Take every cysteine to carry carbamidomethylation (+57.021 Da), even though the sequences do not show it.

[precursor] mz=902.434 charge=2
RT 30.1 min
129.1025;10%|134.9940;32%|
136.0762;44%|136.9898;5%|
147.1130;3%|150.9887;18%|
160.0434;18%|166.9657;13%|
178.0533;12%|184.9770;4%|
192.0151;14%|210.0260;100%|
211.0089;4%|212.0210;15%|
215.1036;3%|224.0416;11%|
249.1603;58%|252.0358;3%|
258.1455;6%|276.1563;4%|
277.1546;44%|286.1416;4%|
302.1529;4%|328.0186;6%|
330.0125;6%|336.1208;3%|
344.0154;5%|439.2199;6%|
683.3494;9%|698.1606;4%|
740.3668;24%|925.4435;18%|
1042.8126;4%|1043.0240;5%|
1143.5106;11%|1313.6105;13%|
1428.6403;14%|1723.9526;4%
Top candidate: YLVDGLW[Dioxidation]GQGPFYEK
Confidence: highly likely
Mods: dioxidation on W7; Molecular formula: C86H118N18O25; Share of listed intensity explained: 49%; Precursor neutral mass: 1802.853 Da; Order taken from the database: Y1-L2, G5-L6, G8-Q9, P11-F12
Identified fragments: 129.10 y1-18 | 136.08 immonium Y | 147.11 y1 | 215.10 int VD | 249.16 a2 | 258.15 y2-18 | 276.16 y2 | 277.15 b2 | 286.14 int DGL | 302.15 int GPF | 439.22 y3 | 683.35 y5 | 740.37 y6 | 925.44 y8 | 1143.51 y9 | 1313.61 y11 | 1428.64 y12

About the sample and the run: Proteins were cut into peptides with trypsin. Mass spectrometer Q Exactive HF, fragmentation HCD.